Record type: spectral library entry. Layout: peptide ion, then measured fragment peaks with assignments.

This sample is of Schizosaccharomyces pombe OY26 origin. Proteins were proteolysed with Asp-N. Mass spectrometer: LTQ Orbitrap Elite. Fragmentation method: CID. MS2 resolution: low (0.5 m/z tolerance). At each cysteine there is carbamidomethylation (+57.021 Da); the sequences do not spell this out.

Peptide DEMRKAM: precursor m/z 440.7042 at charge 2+
150.0 <12.4> [y1]
181.1 <6.2>
217.1 <7.6> [a2]
221.1 <7.0> [y2]
245.0 <9.1> [b2]
297.2 <5.8>
299.7 <17.4>
308.8 <21.5>
313.0 <6.5>
318.7 <28.0> [y5^2+]
319.3 <6.1>
325.0 <5.8>
327.0 <13.3>
329.0 <6.7>
337.2 <6.8>
339.0 <7.2>
341.1 <9.1>
343.1 <6.1>
347.0 <11.7>
349.0 <5.7>
350.1 <6.4>
351.0 <12.8>
352.1 <8.8>
353.1 <9.3>
357.2 <18.1>
357.9 <14.4>
365.1 <7.6>
366.5 <46.5> [b6^2+]
369.0 <6.5>
374.3 <33.6> [y6-H2O^2+]
375.3 <41.3>
379.0 <16.2>
380.9 <10.6>
383.1 <36.1> [y6^2+]
383.9 <11.6>
393.0 <7.5>
393.9 <11.8>
394.9 <20.7>
396.0 <10.2>
397.0 <16.6>
399.1 <9.8>
399.9 <9.1>
401.1 <9.9>
402.4 <6.9>
404.0 <10.8>
405.0 <35.9>
405.9 <10.2>
407.6 <9.3>
408.3 <8.4>
413.2 <8.3>
416.5 <7.8>
482.4 <11.1>
487.3 <9.2>
505.3 <11.3> [y4]
507.1 <100.0>
507.9 <6.1>
525.4 <7.7>
527.6 <7.0>
532.0 <16.8>
549.4 <6.4>
636.3 <17.4> [y5]
660.3 <16.8> [b5]
731.5 <7.5>
749.4 <12.1>
Confidence: very high, 99%

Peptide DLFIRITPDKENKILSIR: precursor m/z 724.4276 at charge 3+
488.3 <41.9> [y4]
551.3 <66.2> [y9^2+]
601.5 <66.1> [y5]
602.4 <17.9> [y5 isotope]
645.5 <18.9> [b5]
646.6 <19.2>
654.5 <18.7>
656.0 <19.1>
656.9 <22.7>
665.2 <27.1> [b11^2+]
680.5 <22.4>
681.4 <22.1>
686.5 <81.2> [y17^3+]
690.6 <14.5>
695.5 <19.7>
696.7 <32.1>
697.8 <32.3>
729.6 <18.7> [y6]
739.4 <18.6>
740.7 <16.8>
758.0 <15.2>
761.2 <29.1>
764.4 <14.9>
765.5 <22.4>
768.6 <16.5>
770.1 <15.0>
774.6 <32.4>
777.4 <29.0>
778.9 <66.0>
780.7 <14.5>
781.7 <19.1>
783.2 <16.2>
786.3 <40.1> [b13^2+]
805.0 <16.1>
806.1 <22.9>
806.8 <39.0>
807.4 <47.8>
808.6 <50.2>
815.6 <27.5>
820.8 <16.9>
823.1 <27.6>
824.5 <18.2>
825.6 <22.9>
826.5 <16.7>
833.2 <21.3>
834.1 <28.0>
835.6 <71.4>
842.4 <23.9>
843.6 <69.9> [y7]
844.6 <27.6> [y7 isotope]
847.1 <15.6>
853.0 <32.9>
859.6 <45.0> [b7]
860.6 <21.8> [b7 isotope]
881.5 <22.9>
885.8 <19.4>
893.8 <34.2>
894.5 <100.0>
899.8 <15.2>
953.8 <21.2>
972.8 <29.0> [y8]
973.6 <18.6> [y8 isotope]
1071.6 <56.5> [b9]
1072.6 <28.0> [b9 isotope]
Confidence: high, 90%

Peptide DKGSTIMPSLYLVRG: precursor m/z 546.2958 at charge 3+
304.2 <5.6> [y5^2+]
331.2 <17.4> [y3]
367.3 <7.3> [b7^2+]
415.3 <19.0>
442.2 <6.6>
444.1 <42.8>
445.3 <7.6>
448.2 <5.8>
450.2 <6.7> [b9-H2O^2+]
452.8 <100.0> [y8^2+]
453.4 <14.5>
461.2 <7.9> [a5]
481.2 <6.6>
492.9 <10.6>
497.6 <5.6>
498.2 <5.9>
502.0 <8.7>
506.8 <20.3> [b10-H2O^2+]
507.5 <5.7>
509.6 <11.3>
515.7 <38.3> [b10^2+]
518.4 <22.2> [y9^2+]
567.1 <8.4>
569.0 <6.7>
574.4 <5.9>
583.6 <12.4>
588.3 <6.5>
588.9 <6.5>
597.5 <16.3> [b11^2+]
601.0 <5.7>
602.3 <31.8> [b6]
603.4 <8.0> [b6 isotope]
605.9 <10.7>
607.3 <46.3> [y5]
608.3 <11.6> [y5 isotope]
617.3 <6.0>
620.3 <6.6>
622.7 <9.7>
624.1 <8.0>
624.9 <6.2>
636.0 <6.8>
640.4 <22.1>
641.8 <65.6>
645.1 <11.9>
650.0 <6.6>
653.7 <10.8> [b12^2+]
654.3 <9.3>
680.2 <10.7>
686.0 <6.8>
688.1 <7.8>
698.4 <35.8>
703.5 <10.0> [b13^2+]
718.1 <28.8>
720.4 <7.4> [y6]
733.3 <58.7> [b7]
734.5 <15.0>
756.1 <5.8>
787.4 <12.6>
817.4 <6.0>
829.3 <8.2>
886.4 <8.0>
904.5 <11.8> [y8]
911.4 <5.9>
1030.5 <5.9> [b10]
Confidence: very high, 99%

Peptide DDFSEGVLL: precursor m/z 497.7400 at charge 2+
225.1 <3.3>
231.2 <4.7>
235.2 <3.6>
245.1 <58.8> [y2]
270.2 <4.7>
311.1 <3.8>
365.3 <3.6>
367.2 <4.0>
368.3 <3.9>
369.3 <4.6>
378.3 <5.2>
382.2 <3.4>
383.3 <6.3> [y4-H2O]
384.1 <7.6>
385.2 <5.1>
398.3 <3.7>
399.2 <3.8>
401.2 <27.1> [y4]
409.3 <4.7>
418.4 <3.9>
427.2 <5.7>
432.1 <15.9>
435.3 <3.8>
436.2 <4.3>
437.3 <4.3>
438.3 <3.9>
439.2 <8.9>
440.9 <3.4>
450.0 <4.0>
451.1 <5.0>
452.3 <9.0>
453.3 <7.4>
454.8 <10.6>
461.4 <8.3>
462.2 <7.5>
463.3 <4.0>
464.4 <5.4>
465.2 <11.7> [b4]
466.4 <3.8> [b4 isotope]
469.3 <14.0>
470.3 <9.0>
515.7 <3.5>
530.3 <13.0> [y5]
548.6 <4.0>
566.1 <4.4>
569.0 <4.6>
574.3 <3.3>
575.3 <4.4>
576.3 <19.3>
580.8 <5.7>
586.3 <12.6>
587.3 <3.5>
594.2 <20.5> [b5]
595.1 <4.4> [b5 isotope]
605.7 <4.2>
617.4 <17.5> [y6]
619.5 <3.4>
732.3 <16.8> [b7-H2O]
750.3 <89.3> [b7]
751.4 <8.2> [b7 isotope]
764.5 <4.4> [y7]
845.5 <8.8>
863.3 <100.0> [b8]
864.6 <12.5>
Confidence: very high, 99%